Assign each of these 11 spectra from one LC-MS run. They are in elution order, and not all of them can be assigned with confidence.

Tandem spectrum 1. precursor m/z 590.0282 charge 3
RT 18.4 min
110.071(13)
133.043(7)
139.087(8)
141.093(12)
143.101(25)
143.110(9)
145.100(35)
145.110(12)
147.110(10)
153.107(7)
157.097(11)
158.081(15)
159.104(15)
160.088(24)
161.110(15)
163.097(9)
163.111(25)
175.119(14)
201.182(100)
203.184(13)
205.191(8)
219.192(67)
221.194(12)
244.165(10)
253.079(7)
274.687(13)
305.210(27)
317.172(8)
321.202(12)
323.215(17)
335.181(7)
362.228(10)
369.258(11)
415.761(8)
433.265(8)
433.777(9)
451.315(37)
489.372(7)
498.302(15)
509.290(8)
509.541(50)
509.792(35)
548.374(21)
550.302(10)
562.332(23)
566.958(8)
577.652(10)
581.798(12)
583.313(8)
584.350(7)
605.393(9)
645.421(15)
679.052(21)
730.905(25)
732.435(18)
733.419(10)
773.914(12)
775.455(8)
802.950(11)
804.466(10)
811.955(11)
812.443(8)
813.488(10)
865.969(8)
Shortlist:
1. (+304.21)-K(+304.21)EEQPPK(+304.21), probability 0.65
Ions assigned:
110.071(13) <none>
133.043(7) <none>
139.087(8) <none>
141.093(12) <none>
143.101(25) <none>
143.110(9) <none>
145.100(35) <none>
145.110(12) <none>
147.110(10) <none>
153.107(7) <none>
157.097(11) <none>
158.081(15) <none>
159.104(15) <none>
160.088(24) <none>
161.110(15) <none>
163.097(9) <none>
163.111(25) <none>
175.119(14) <none>
201.182(100) <none>
203.184(13) <none>
205.191(8) <none>
219.192(67) <none>
221.194(12) <none>
244.165(10) <none>
253.079(7) <none>
274.687(13) <y2++>
305.210(27) <tag ion>
317.172(8) <none>
321.202(12) <none>
323.215(17) <y3++>
335.181(7) <none>
362.228(10) <none>
369.258(11) <b1++>
415.761(8) <none>
433.265(8) <none>
433.777(9) <b2++>
451.315(37) <y1>
489.372(7) <none>
498.302(15) <b3++>
509.290(8) <none>
509.541(50) <none>
509.792(35) <none>
548.374(21) <y2>
550.302(10) <none>
562.332(23) <b4++>
566.958(8) <none>
577.652(10) <none>
581.798(12) <none>
583.313(8) <none>
584.350(7) <prec-NH3+++>
605.393(9) <none>
645.421(15) <y3>
679.052(21) <none>
730.905(25) <none>
732.435(18) <none>
733.419(10) <none>
773.914(12) <none>
775.455(8) <none>
802.950(11) <none>
804.466(10) <none>
811.955(11) <none>
812.443(8) <none>
813.488(10) <none>
865.969(8) <none>

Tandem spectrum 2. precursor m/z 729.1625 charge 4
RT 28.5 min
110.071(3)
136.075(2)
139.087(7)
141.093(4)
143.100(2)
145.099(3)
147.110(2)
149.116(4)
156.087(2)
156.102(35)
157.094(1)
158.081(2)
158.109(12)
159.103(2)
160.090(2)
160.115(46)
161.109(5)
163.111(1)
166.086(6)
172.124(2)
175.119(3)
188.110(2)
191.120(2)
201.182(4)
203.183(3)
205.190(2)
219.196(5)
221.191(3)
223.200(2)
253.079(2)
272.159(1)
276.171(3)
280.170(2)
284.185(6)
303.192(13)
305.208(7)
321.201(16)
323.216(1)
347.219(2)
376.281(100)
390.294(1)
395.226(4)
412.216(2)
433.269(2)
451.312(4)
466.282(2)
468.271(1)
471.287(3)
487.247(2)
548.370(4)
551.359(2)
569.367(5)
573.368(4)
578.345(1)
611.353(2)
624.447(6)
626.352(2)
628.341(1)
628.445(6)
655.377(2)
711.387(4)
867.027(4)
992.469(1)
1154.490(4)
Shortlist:
1. (+304.21)-QTSEGTTATPGLQEEVK(+304.21)PK(+304.21), probability 0.40
Ions assigned:
110.071(3) <none>
136.075(2) <none>
139.087(7) <none>
141.093(4) <none>
143.100(2) <none>
145.099(3) <none>
147.110(2) <none>
149.116(4) <none>
156.087(2) <none>
156.102(35) <none>
157.094(1) <none>
158.081(2) <none>
158.109(12) <none>
159.103(2) <none>
160.090(2) <none>
160.115(46) <none>
161.109(5) <none>
163.111(1) <none>
166.086(6) <none>
172.124(2) <none>
175.119(3) <none>
188.110(2) <none>
191.120(2) <none>
201.182(4) <none>
203.183(3) <none>
205.190(2) <none>
219.196(5) <none>
221.191(3) <none>
223.200(2) <none>
253.079(2) <none>
272.159(1) <none>
276.171(3) <none>
280.170(2) <none>
284.185(6) <none>
303.192(13) <none>
305.208(7) <none>
321.201(16) <none>
323.216(1) <none>
347.219(2) <none>
376.281(100) <none>
390.294(1) <none>
395.226(4) <none>
412.216(2) <none>
433.269(2) <b1>
451.312(4) <y1>
466.282(2) <none>
468.271(1) <none>
471.287(3) <none>
487.247(2) <none>
548.370(4) <y2>
551.359(2) <none>
569.367(5) <none>
573.368(4) <none>
578.345(1) <y10+++>
611.353(2) <none>
624.447(6) <none>
626.352(2) <none>
628.341(1) <none>
628.445(6) <none>
655.377(2) <none>
711.387(4) <none>
867.027(4) <y10++>
992.469(1) <b7-NH3>
1154.490(4) <none>

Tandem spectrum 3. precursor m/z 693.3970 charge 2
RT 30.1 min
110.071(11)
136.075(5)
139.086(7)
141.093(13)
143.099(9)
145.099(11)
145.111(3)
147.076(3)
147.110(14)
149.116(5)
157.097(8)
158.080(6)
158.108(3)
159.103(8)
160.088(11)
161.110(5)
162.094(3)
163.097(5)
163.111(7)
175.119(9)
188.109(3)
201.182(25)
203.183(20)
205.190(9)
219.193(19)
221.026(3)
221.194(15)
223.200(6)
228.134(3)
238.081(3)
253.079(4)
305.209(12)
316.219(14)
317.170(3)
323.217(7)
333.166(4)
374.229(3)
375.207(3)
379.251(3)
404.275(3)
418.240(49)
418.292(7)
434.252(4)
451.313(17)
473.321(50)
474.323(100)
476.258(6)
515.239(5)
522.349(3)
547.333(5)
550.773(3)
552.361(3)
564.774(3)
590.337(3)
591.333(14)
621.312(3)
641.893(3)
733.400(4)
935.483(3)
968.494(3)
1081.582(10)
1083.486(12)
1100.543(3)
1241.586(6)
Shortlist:
1. (+304.21)-IEGEMAK(+304.21), probability 0.70
Ions assigned:
110.071(11) <none>
136.075(5) <none>
139.086(7) <none>
141.093(13) <none>
143.099(9) <none>
145.099(11) <none>
145.111(3) <none>
147.076(3) <none>
147.110(14) <none>
149.116(5) <none>
157.097(8) <none>
158.080(6) <none>
158.108(3) <none>
159.103(8) <none>
160.088(11) <none>
161.110(5) <none>
162.094(3) <none>
163.097(5) <none>
163.111(7) <none>
175.119(9) <none>
188.109(3) <none>
201.182(25) <none>
203.183(20) <none>
205.190(9) <none>
219.193(19) <none>
221.026(3) <none>
221.194(15) <none>
223.200(6) <none>
228.134(3) <none>
238.081(3) <none>
253.079(4) <none>
305.209(12) <tag ion>
316.219(14) <none>
317.170(3) <none>
323.217(7) <none>
333.166(4) <none>
374.229(3) <none>
375.207(3) <none>
379.251(3) <none>
404.275(3) <none>
418.240(49) <none>
418.292(7) <b1>
434.252(4) <none>
451.313(17) <y1>
473.321(50) <none>
474.323(100) <none>
476.258(6) <none>
515.239(5) <none>
522.349(3) <y2>
547.333(5) <b2>
550.773(3) <none>
552.361(3) <none>
564.774(3) <none>
590.337(3) <none>
591.333(14) <none>
621.312(3) <none>
641.893(3) <none>
733.400(4) <b4>
935.483(3) <none>
968.494(3) <y6>
1081.582(10) <none>
1083.486(12) <none>
1100.543(3) <none>
1241.586(6) <none>

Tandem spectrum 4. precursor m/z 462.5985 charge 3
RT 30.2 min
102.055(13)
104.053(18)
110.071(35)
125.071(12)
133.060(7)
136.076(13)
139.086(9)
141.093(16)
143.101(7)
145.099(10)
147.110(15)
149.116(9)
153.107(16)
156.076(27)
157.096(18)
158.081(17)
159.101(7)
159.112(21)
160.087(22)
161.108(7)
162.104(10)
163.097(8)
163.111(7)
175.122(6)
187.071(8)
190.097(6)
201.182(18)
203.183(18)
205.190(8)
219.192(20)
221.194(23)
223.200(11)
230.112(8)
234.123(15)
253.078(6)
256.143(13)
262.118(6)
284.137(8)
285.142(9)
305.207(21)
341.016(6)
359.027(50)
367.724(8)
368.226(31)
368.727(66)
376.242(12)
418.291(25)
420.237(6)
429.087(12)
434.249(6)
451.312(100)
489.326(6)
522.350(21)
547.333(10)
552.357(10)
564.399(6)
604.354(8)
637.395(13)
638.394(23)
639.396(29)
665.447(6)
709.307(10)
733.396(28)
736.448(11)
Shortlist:
1. (+304.21)-IEGEMAK(+304.21), probability 0.90
Formula: C46[13C]14H104N14[15N]2O18S | Monoisotopic mass: 1384.7846 Da
Ions assigned:
102.055(13) <immonium E>
104.053(18) <immonium M>
110.071(35) <none>
125.071(12) <none>
133.060(7) <none>
136.076(13) <none>
139.086(9) <none>
141.093(16) <none>
143.101(7) <none>
145.099(10) <none>
147.110(15) <none>
149.116(9) <none>
153.107(16) <none>
156.076(27) <none>
157.096(18) <none>
158.081(17) <none>
159.101(7) <none>
159.112(21) <none>
160.087(22) <none>
161.108(7) <none>
162.104(10) <none>
163.097(8) <none>
163.111(7) <none>
175.122(6) <none>
187.071(8) <none>
190.097(6) <none>
201.182(18) <none>
203.183(18) <none>
205.190(8) <none>
219.192(20) <none>
221.194(23) <none>
223.200(11) <none>
230.112(8) <none>
234.123(15) <none>
253.078(6) <none>
256.143(13) <none>
262.118(6) <none>
284.137(8) <none>
285.142(9) <none>
305.207(21) <tag ion>
341.016(6) <none>
359.027(50) <none>
367.724(8) <none>
368.226(31) <none>
368.727(66) <none>
376.242(12) <none>
418.291(25) <b1>
420.237(6) <none>
429.087(12) <none>
434.249(6) <none>
451.312(100) <y1>
489.326(6) <none>
522.350(21) <y2>
547.333(10) <b2>
552.357(10) <none>
564.399(6) <none>
604.354(8) <b3>
637.395(13) <none>
638.394(23) <none>
639.396(29) <none>
665.447(6) <none>
709.307(10) <none>
733.396(28) <b4>
736.448(11) <none>

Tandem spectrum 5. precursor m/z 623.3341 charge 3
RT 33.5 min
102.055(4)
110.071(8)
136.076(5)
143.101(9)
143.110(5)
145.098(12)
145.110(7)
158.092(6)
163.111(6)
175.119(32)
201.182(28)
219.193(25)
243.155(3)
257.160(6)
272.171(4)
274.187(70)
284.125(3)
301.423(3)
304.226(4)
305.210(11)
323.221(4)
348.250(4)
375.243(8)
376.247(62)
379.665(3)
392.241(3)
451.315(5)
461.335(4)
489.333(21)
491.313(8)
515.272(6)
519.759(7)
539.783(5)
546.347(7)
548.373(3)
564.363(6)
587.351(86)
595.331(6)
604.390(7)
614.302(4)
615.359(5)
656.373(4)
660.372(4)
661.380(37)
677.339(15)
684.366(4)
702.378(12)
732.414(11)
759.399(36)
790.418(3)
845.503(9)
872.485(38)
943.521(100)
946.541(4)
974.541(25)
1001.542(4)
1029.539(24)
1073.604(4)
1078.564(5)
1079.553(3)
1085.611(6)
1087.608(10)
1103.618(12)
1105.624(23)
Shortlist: no reliable match

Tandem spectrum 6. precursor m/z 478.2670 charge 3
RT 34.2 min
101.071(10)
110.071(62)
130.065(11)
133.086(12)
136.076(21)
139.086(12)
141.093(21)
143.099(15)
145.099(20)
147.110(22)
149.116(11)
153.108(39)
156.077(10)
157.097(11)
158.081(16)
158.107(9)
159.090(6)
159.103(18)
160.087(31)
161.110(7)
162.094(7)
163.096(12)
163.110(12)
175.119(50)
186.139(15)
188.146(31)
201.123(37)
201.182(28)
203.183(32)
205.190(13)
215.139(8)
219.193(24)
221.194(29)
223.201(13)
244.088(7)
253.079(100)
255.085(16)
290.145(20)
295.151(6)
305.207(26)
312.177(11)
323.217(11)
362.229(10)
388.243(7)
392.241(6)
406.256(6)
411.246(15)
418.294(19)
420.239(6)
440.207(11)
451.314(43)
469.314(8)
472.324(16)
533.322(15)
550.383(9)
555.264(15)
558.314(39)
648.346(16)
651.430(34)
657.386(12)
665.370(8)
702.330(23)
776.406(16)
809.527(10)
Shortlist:
1. (+304.21)-LDDQVFVHR, probability 0.99
Formula: C57[13C]7H101N18[15N]O18 | Monoisotopic mass: 1431.7777 Da
Ions assigned:
101.071(10) <immonium Q>
110.071(62) <immonium H>
130.065(11) <none>
133.086(12) <none>
136.076(21) <none>
139.086(12) <none>
141.093(21) <none>
143.099(15) <none>
145.099(20) <none>
147.110(22) <none>
149.116(11) <none>
153.108(39) <none>
156.077(10) <none>
157.097(11) <none>
158.081(16) <none>
158.107(9) <none>
159.090(6) <none>
159.103(18) <none>
160.087(31) <none>
161.110(7) <none>
162.094(7) <none>
163.096(12) <none>
163.110(12) <none>
175.119(50) <y1>
186.139(15) <none>
188.146(31) <none>
201.123(37) <none>
201.182(28) <none>
203.183(32) <none>
205.190(13) <none>
215.139(8) <none>
219.193(24) <none>
221.194(29) <none>
223.201(13) <none>
244.088(7) <none>
253.079(100) <none>
255.085(16) <none>
290.145(20) <none>
295.151(6) <y2-NH3>
305.207(26) <none>
312.177(11) <y2>
323.217(11) <none>
362.229(10) <none>
388.243(7) <none>
392.241(6) <none>
406.256(6) <none>
411.246(15) <y3>
418.294(19) <b1>
420.239(6) <none>
440.207(11) <none>
451.314(43) <none>
469.314(8) <none>
472.324(16) <none>
533.322(15) <b2>
550.383(9) <none>
555.264(15) <none>
558.314(39) <y4>
648.346(16) <b3>
651.430(34) <none>
657.386(12) <y5>
665.370(8) <none>
702.330(23) <none>
776.406(16) <b4>
809.527(10) <none>

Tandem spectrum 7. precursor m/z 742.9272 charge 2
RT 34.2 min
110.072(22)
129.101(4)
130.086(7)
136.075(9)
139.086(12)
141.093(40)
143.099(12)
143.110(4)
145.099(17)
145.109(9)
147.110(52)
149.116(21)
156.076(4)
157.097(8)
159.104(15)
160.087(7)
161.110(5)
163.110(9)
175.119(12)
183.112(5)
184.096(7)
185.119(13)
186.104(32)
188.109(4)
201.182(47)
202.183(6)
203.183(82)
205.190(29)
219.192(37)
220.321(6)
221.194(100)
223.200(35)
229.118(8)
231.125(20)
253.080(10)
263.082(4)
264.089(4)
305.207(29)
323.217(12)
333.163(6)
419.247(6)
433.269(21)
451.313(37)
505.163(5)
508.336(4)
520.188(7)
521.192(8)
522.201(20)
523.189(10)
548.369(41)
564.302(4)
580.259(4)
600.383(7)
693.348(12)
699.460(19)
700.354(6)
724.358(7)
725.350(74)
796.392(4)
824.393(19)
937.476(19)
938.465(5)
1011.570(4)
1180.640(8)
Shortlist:
1. (+304.21)-QMEMIPK(+304.21), probability 0.85
Formula: C51[13C]14H113N15[15N]2O17S2 | Monoisotopic mass: 1483.8352 Da
Ions assigned:
110.072(22) <none>
129.101(4) <none>
130.086(7) <none>
136.075(9) <none>
139.086(12) <none>
141.093(40) <none>
143.099(12) <none>
143.110(4) <none>
145.099(17) <none>
145.109(9) <none>
147.110(52) <none>
149.116(21) <none>
156.076(4) <none>
157.097(8) <none>
159.104(15) <none>
160.087(7) <none>
161.110(5) <none>
163.110(9) <none>
175.119(12) <none>
183.112(5) <none>
184.096(7) <none>
185.119(13) <none>
186.104(32) <none>
188.109(4) <none>
201.182(47) <none>
202.183(6) <none>
203.183(82) <none>
205.190(29) <none>
219.192(37) <none>
220.321(6) <none>
221.194(100) <none>
223.200(35) <none>
229.118(8) <none>
231.125(20) <none>
253.080(10) <none>
263.082(4) <none>
264.089(4) <none>
305.207(29) <none>
323.217(12) <none>
333.163(6) <none>
419.247(6) <none>
433.269(21) <b1>
451.313(37) <y1>
505.163(5) <none>
508.336(4) <none>
520.188(7) <none>
521.192(8) <none>
522.201(20) <none>
523.189(10) <none>
548.369(41) <y2>
564.302(4) <b2>
580.259(4) <none>
600.383(7) <none>
693.348(12) <b3>
699.460(19) <none>
700.354(6) <none>
724.358(7) <none>
725.350(74) <none>
796.392(4) <a4>
824.393(19) <b4>
937.476(19) <b5>
938.465(5) <none>
1011.570(4) <none>
1180.640(8) <none>

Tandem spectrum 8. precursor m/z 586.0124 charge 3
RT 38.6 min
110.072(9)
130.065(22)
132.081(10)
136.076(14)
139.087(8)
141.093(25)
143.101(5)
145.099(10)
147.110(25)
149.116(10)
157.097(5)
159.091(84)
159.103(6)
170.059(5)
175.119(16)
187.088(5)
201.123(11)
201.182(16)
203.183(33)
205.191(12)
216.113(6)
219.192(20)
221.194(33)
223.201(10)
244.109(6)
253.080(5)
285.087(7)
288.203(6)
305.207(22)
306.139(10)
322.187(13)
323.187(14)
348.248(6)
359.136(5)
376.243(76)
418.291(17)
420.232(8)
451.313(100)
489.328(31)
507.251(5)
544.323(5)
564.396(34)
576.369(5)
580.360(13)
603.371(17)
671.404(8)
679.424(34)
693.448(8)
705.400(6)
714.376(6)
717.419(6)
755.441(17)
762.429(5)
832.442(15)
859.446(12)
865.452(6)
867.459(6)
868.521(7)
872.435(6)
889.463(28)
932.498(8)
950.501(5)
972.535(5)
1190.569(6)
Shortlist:
1. (+304.21)-ASLEGSTLLEK(+304.21), probability 0.95
Formula: C63[13C]14H134N18[15N]2O25 | Monoisotopic mass: 1755.0239 Da
Ions assigned:
110.072(9) <none>
130.065(22) <none>
132.081(10) <none>
136.076(14) <none>
139.087(8) <none>
141.093(25) <none>
143.101(5) <none>
145.099(10) <none>
147.110(25) <none>
149.116(10) <none>
157.097(5) <none>
159.091(84) <none>
159.103(6) <none>
170.059(5) <none>
175.119(16) <none>
187.088(5) <none>
201.123(11) <none>
201.182(16) <none>
203.183(33) <none>
205.191(12) <none>
216.113(6) <none>
219.192(20) <none>
221.194(33) <none>
223.201(10) <none>
244.109(6) <none>
253.080(5) <none>
285.087(7) <none>
288.203(6) <none>
305.207(22) <none>
306.139(10) <none>
322.187(13) <none>
323.187(14) <none>
348.248(6) <a1>
359.136(5) <none>
376.243(76) <b1>
418.291(17) <none>
420.232(8) <none>
451.313(100) <y1>
489.328(31) <none>
507.251(5) <none>
544.323(5) <none>
564.396(34) <none>
576.369(5) <b3>
580.360(13) <y2>
603.371(17) <none>
671.404(8) <none>
679.424(34) <none>
693.448(8) <y3>
705.400(6) <b4>
714.376(6) <none>
717.419(6) <none>
755.441(17) <none>
762.429(5) <b5>
832.442(15) <none>
859.446(12) <none>
865.452(6) <none>
867.459(6) <none>
868.521(7) <none>
872.435(6) <none>
889.463(28) <none>
932.498(8) <b7-H2O>
950.501(5) <b7>
972.535(5) <none>
1190.569(6) <none>

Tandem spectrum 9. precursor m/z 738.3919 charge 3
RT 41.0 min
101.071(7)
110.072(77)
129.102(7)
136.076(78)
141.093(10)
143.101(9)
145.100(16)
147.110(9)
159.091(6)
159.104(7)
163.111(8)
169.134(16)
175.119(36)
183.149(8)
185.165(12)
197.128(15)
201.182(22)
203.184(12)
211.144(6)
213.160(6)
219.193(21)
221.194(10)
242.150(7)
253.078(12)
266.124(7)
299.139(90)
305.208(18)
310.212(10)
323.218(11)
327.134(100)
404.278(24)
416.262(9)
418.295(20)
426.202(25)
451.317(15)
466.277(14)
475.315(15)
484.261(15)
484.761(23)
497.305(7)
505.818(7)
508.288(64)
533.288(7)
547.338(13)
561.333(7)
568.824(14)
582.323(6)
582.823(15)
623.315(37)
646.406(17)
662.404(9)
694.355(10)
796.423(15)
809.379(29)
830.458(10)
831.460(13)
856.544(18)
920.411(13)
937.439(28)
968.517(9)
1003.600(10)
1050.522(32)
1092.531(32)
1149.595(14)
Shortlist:
1. (+304.21)-IEVPLHQPVSDYDQIR, probability 0.85
Formula: C92[13C]7H157N26[15N]O30 | Monoisotopic mass: 2212.1795 Da
Ions assigned:
101.071(7) <immonium Q>
110.072(77) <immonium H>
129.102(7) <none>
136.076(78) <immonium Y>
141.093(10) <none>
143.101(9) <none>
145.100(16) <none>
147.110(9) <none>
159.091(6) <none>
159.104(7) <none>
163.111(8) <none>
169.134(16) <none>
175.119(36) <y1>
183.149(8) <none>
185.165(12) <none>
197.128(15) <none>
201.182(22) <none>
203.184(12) <none>
211.144(6) <none>
213.160(6) <none>
219.193(21) <none>
221.194(10) <none>
242.150(7) <none>
253.078(12) <none>
266.124(7) <none>
299.139(90) <none>
305.208(18) <none>
310.212(10) <VPL internal>
323.218(11) <none>
327.134(100) <none>
404.278(24) <none>
416.262(9) <y3>
418.295(20) <b1>
426.202(25) <none>
451.317(15) <none>
466.277(14) <none>
475.315(15) <none>
484.261(15) <none>
484.761(23) <none>
497.305(7) <b6++>
505.818(7) <none>
508.288(64) <none>
533.288(7) <none>
547.338(13) <b2>
561.333(7) <b7++>
568.824(14) <none>
582.323(6) <none>
582.823(15) <none>
623.315(37) <none>
646.406(17) <b3>
662.404(9) <none>
694.355(10) <y5>
796.423(15) <none>
809.379(29) <y6>
830.458(10) <none>
831.460(13) <none>
856.544(18) <b5>
920.411(13) <none>
937.439(28) <none>
968.517(9) <none>
1003.600(10) <none>
1050.522(32) <none>
1092.531(32) <y9>
1149.595(14) <none>

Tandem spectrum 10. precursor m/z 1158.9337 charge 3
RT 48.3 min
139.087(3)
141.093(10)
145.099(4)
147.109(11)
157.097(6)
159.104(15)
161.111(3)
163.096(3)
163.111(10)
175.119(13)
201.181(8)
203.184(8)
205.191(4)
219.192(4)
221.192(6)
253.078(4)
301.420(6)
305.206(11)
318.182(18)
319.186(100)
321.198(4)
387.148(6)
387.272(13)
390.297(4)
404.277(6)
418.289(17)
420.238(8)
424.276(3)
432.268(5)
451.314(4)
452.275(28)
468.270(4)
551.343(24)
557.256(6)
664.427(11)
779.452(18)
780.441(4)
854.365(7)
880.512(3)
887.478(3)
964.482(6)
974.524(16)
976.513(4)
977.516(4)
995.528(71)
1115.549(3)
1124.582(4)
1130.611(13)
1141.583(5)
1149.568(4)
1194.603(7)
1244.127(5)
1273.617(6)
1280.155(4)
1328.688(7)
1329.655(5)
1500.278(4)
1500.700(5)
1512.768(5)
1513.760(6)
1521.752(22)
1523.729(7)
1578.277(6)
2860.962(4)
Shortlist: unidentified

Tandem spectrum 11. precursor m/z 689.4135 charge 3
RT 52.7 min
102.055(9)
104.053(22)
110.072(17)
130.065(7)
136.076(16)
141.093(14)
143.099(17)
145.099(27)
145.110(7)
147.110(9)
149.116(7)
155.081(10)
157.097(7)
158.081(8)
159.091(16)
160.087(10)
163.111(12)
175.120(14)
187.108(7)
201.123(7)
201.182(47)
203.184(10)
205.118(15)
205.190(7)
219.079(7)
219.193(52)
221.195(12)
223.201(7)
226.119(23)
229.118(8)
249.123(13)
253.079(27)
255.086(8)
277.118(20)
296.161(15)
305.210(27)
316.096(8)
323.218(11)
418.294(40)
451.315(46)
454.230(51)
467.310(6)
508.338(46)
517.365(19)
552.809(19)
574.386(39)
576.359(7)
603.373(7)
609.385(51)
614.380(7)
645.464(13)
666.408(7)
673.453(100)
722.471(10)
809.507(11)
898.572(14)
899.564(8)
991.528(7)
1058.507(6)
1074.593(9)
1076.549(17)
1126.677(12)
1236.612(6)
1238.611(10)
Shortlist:
1. (+304.21)-LVGVPGALDMSLTGK(+304.21), probability 0.99
Formula: C78[13C]14H160N22[15N]2O26S | Monoisotopic mass: 2065.2067 Da
Ions assigned:
102.055(9) <none>
104.053(22) <immonium M>
110.072(17) <none>
130.065(7) <none>
136.076(16) <none>
141.093(14) <none>
143.099(17) <none>
145.099(27) <none>
145.110(7) <none>
147.110(9) <none>
149.116(7) <none>
155.081(10) <none>
157.097(7) <none>
158.081(8) <none>
159.091(16) <none>
160.087(10) <none>
163.111(12) <none>
175.120(14) <none>
187.108(7) <none>
201.123(7) <none>
201.182(47) <none>
203.184(10) <none>
205.118(15) <none>
205.190(7) <none>
219.079(7) <none>
219.193(52) <none>
221.195(12) <none>
223.201(7) <none>
226.119(23) <PGA internal>
229.118(8) <none>
249.123(13) <none>
253.079(27) <none>
255.086(8) <none>
277.118(20) <none>
296.161(15) <none>
305.210(27) <tag ion>
316.096(8) <none>
323.218(11) <none>
418.294(40) <b1>
451.315(46) <y1>
454.230(51) <PGALD internal>
467.310(6) <none>
508.338(46) <y2>
517.365(19) <b2>
552.809(19) <none>
574.386(39) <b3>
576.359(7) <none>
603.373(7) <none>
609.385(51) <y3>
614.380(7) <none>
645.464(13) <a4>
666.408(7) <none>
673.453(100) <b4>
722.471(10) <y4>
809.507(11) <y5>
898.572(14) <b7>
899.564(8) <none>
991.528(7) <none>
1058.507(6) <none>
1074.593(9) <none>
1076.549(17) <none>
1126.677(12) <b9>
1236.612(6) <none>
1238.611(10) <none>

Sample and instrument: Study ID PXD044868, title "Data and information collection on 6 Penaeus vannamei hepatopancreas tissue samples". Organism of origin: Penaeus vannamei. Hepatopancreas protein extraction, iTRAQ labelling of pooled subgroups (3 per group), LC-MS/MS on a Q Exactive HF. Sample conditions: material: hepatopancreas; treatment: white spot syndrome virus infection; time: 12 h post infection. Proteolysis: trypsin. Recorded on Q Exactive HF.